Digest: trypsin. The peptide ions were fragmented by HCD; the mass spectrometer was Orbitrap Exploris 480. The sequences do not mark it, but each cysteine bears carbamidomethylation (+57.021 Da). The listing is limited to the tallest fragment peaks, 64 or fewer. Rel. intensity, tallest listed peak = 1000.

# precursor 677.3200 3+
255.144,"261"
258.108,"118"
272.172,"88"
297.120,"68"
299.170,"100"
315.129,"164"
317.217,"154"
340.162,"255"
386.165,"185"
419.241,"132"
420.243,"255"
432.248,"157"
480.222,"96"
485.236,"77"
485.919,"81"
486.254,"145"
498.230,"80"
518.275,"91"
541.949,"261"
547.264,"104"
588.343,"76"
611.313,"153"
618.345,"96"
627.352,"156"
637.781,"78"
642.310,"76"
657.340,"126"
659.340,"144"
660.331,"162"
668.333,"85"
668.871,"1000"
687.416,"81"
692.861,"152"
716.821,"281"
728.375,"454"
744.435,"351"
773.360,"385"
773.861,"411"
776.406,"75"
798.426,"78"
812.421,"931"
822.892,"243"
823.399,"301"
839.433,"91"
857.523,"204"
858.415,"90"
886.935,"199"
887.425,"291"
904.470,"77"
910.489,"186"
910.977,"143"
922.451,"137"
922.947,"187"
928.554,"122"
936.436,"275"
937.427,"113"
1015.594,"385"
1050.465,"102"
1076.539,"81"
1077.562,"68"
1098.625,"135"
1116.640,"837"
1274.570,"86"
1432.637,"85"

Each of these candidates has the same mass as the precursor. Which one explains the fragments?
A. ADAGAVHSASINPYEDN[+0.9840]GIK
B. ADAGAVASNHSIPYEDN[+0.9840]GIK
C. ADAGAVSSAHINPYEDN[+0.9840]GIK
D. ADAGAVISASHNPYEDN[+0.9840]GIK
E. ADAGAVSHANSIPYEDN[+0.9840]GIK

Best fit: D
Match counts for b and y ions: 14 for A, 13 for B, 14 for C, 18 for D and 13 for E.

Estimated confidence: very strong
Labelled peaks: b3+ at 258.108 | b4-H2O+ at 297.120 | internal AGAV at 299.170 | b4+ at 315.129 | y3+ at 317.217 | b5+ at 386.165 | y4+ at 432.248 | b6+ at 485.236 | y5+ at 547.264 | y11++ at 637.781 | y13++ at 716.821 | y14++ at 773.360 | y14++ M+1 at 773.861 | y15++ at 822.892 | y15++ M+1 at 823.399 | y16++ at 858.415 | y17++ at 886.935 | y18++ at 922.451 | y18++ M+1 at 922.947 | y8+ at 936.436 | y9+ at 1050.465 | y11+ at 1274.570 | y13+ at 1432.637